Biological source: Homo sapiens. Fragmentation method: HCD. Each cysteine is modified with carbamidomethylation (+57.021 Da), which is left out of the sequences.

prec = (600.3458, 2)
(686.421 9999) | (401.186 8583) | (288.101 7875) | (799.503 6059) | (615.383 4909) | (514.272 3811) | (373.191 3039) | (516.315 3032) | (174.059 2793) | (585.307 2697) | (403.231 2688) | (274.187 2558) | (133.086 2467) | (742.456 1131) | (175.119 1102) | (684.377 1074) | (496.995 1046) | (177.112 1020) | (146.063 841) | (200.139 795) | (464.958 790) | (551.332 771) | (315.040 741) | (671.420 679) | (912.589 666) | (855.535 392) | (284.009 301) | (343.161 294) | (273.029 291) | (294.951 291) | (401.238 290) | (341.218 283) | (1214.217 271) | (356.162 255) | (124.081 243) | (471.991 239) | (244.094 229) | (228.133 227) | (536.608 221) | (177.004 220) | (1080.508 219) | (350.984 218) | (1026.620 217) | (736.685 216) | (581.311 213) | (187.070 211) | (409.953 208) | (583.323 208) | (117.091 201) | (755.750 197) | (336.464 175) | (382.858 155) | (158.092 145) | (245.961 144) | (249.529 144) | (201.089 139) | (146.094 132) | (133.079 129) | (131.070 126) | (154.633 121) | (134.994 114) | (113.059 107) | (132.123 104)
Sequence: [+42.0106]-MNLLAVLEVR (firm)
Matched intensity: 80%
Taxon: Homo sapiens
Order not shown by the fragments: none
Interpreted peaks:
146.06  a1
158.09  y1-NH3
174.06  b1
175.12  y1
200.14  internal NL-CO
228.13  internal NL
274.19  y2
288.10  b2
341.22  internal NLL
373.19  a3
401.19  b3
403.23  y3
514.27  b4
516.32  y4
585.31  b5
615.38  y5
684.38  b6
686.42  y6
799.50  y7
912.59  y8